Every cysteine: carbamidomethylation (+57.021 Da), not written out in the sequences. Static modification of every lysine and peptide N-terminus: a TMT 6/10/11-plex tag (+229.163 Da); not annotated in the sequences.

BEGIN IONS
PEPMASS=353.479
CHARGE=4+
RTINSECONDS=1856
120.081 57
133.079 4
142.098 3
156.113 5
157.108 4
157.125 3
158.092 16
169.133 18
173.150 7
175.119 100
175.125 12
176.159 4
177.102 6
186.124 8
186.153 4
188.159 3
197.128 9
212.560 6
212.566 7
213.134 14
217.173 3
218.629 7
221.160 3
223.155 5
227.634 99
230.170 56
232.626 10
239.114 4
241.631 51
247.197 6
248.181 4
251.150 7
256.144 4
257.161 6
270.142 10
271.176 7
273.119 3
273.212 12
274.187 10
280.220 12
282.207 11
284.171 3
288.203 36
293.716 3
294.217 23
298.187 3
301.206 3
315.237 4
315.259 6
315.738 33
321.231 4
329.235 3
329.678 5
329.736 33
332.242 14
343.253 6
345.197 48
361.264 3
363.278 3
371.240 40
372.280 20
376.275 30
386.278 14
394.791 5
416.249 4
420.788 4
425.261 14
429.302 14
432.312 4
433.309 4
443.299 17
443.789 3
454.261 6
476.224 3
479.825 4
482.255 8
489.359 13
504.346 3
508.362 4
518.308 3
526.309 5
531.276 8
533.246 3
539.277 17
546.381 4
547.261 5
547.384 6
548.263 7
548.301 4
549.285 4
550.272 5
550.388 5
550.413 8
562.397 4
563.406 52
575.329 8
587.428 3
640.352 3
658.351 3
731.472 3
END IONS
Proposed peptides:
1) KALNTHLR | almost certain
Theoretical neutral mass: 1409.8873 Da
Backbone bonds with an ion: 7 of 7
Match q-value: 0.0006
Protein: Probable D-lactate dehydrogenase, mitochondrial (Ldhd, Q7TNG8)
Taxon: Mus musculus
Precursor neutral mass: 1409.887 Da
Residues the ladder does not order: none
Fragment matches:
y1-H2O	157.108
y1-NH3	158.092
y1	175.119
y3 2+	213.134
whole tag	230.170
y2-NH3	271.176
y2	288.203
b1 2+	294.217
b2 2+	329.736
b3 2+	386.278
y3	425.261
b4 2+	443.299
y4	526.309
b1	587.428
y5	640.352

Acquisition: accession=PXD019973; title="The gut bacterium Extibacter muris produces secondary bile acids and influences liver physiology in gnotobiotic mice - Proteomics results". Sample species: Mus musculus. Recorded for this sample: material: liver. Enzymatic digestion was performed using trypsin. Spectrometer: Q Exactive HF.